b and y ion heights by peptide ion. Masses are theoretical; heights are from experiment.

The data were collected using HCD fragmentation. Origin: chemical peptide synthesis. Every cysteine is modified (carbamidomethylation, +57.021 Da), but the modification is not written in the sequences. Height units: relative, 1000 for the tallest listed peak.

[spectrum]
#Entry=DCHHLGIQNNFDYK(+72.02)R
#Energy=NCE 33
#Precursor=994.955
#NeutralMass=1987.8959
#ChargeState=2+
(175.119,627) = y1
(538.298,924) = y3
(653.325,132) = y4
(720.288,477) = b6
(788.897,213) = y12^2
(800.394,146) = y5
(1028.480,221) = y7
(1156.538,316) = y8
(1326.644,1000) = y10
(1439.728,601) = y11
(1576.787,161) = y12

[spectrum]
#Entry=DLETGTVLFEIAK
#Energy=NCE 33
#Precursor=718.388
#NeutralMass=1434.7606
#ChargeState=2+
(147.113,825) = y1
(218.150,400) = y2
(229.118,1000) = b2
(331.234,288) = y3
(358.161,279) = b3
(460.277,200) = y4
(607.345,545) = y5
(720.429,693) = y6
(819.497,328) = y7
(920.545,207) = y8
(977.567,494) = y9
(1078.614,761) = y10
(1207.657,270) = y11

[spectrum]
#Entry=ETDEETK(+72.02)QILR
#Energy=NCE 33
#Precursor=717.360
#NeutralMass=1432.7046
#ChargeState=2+
(175.119,657) = y1
(231.098,78) = b2
(288.203,471) = y2
(346.124,76) = b3
(401.287,305) = y3
(475.167,75) = b4
(529.346,487) = y4
(729.462,491) = y5
(830.509,1000) = y6
(959.552,578) = y7
(1088.595,309) = y8
(1203.622,529) = y9

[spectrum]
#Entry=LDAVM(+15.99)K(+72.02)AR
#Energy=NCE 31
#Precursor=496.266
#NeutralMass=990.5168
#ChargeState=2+
(175.119,753) = y1
(229.118,1000) = b2
(246.156,102) = y2
(297.157,67) = y4^2
(300.155,396) = b3
(346.692,115) = y5^2
(382.210,81) = y6^2
(399.224,71) = b4
(439.724,83) = y7^2
(446.272,169) = y3
(593.308,539) = y4
(746.375,15) = b6
(763.413,358) = y6
(817.412,3) = b7
(878.440,437) = y7

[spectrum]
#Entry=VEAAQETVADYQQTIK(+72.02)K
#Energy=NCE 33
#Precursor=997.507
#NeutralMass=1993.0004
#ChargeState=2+
(147.113,130) = y1
(229.118,1000) = b2
(300.155,880) = b3
(347.229,884) = y2
(371.193,275) = b4
(460.313,270) = y3
(499.251,153) = b5
(561.361,372) = y4
(628.294,119) = b6
(689.419,273) = y5
(817.478,142) = y6
(980.541,390) = y7
(1095.568,351) = y8
(1166.605,863) = y9
(1265.674,409) = y10
(1366.721,483) = y11
(1495.764,188) = y12
(1623.822,101) = y13